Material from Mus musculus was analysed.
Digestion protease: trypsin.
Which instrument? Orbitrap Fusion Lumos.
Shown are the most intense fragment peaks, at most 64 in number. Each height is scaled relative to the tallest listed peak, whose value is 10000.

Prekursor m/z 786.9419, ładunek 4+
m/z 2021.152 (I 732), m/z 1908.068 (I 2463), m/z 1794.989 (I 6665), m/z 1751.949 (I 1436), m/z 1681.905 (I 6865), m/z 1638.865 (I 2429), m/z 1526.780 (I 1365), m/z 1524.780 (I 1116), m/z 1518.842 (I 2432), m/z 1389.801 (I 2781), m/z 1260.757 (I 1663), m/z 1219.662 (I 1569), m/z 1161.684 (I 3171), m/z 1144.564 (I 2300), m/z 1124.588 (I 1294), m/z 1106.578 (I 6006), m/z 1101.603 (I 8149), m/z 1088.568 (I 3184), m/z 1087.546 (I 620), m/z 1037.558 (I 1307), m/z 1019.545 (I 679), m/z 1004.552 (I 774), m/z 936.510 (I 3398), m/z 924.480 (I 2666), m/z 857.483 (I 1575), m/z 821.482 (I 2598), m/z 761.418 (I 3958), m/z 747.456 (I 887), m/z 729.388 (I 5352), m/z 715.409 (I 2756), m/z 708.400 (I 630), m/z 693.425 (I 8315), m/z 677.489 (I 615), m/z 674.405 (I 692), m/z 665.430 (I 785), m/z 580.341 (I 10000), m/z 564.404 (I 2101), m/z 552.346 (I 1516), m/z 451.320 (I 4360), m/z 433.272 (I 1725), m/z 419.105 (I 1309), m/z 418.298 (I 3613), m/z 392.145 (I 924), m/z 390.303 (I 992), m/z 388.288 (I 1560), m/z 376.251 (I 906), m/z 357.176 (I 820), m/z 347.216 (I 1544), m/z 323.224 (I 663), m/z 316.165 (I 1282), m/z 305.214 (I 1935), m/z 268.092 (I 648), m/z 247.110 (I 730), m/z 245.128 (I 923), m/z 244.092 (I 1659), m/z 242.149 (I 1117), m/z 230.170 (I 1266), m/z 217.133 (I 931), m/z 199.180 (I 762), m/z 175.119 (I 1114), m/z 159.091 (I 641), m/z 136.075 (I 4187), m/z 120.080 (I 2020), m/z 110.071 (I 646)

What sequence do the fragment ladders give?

For the precursor at m/z 786.9419 in charge state 4+, the neutral mass is 3143.738 Da.

y series from the C-terminal end, starting value H2O + H+ (19.018):
y1 175.119: +156.101 = R
y ion 729.388: +554.269 = a stretch of undetermined residues
y ion 1161.684: +432.296 = K(+304.21)
y ion 1260.757: +99.073 = V
y ion 1389.801: +129.044 = E
y ion 1518.842: +129.041 = E
y ion 1681.905: +163.063 = Y
y ion 1794.989: +113.084 = L/I
y ion 1908.068: +113.079 = L/I
y ion 2021.152: +113.084 = L/I
From the final y ion to the full peptide (MH+): 1123.59 = a stretch of undetermined residues

b ladder as read from the N-terminus, with a proton (1.007) as the base:
b1 376.251: +375.244 = A with the terminal +304.21
b2 433.272: +57.021 = G
b3 580.341: +147.069 = F
b4 693.425: +113.084 = L/I
b5 821.482: +128.057 = Q
b6 936.510: +115.028 = D
b7 1037.558: +101.048 = T
b8 1124.588: +87.030 = S

Putting the steps together: (+304.21)-AGFLQDTSLLLYEEVK(+304.21)(554.269 Da)R. This is not a full sequence. I and L are not distinguished.

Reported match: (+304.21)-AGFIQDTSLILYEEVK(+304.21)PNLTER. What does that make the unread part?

- PNLTE: calculated 554.270, observed 554.269
Calculated mass 3143.736 Da; observed 3143.738 Da.

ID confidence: 99%
Peaks accounted for: Imm-F 120.080, Imm-Y 136.075, y(1) 175.119, internal-IQ 242.149, internal-QD 244.092, tag ion 305.214, internal-IQD 357.176, b(1) 376.251, b(2) 433.272, a(3) 552.346, b(3) 580.341, a(4) 665.430, b(4) 693.425, y(6) 729.388, b(5) 821.482, b(6) 936.510, b(7)-H2O 1019.545, b(7) 1037.558, b(8)-H2O 1106.578, b(8) 1124.588, y(7) 1161.684, b(9)-H2O 1219.662, y(8) 1260.757, y(9) 1389.801, y(10) 1518.842, y(11) 1681.905, y(12) 1794.989, y(13) 1908.068, y(14) 2021.152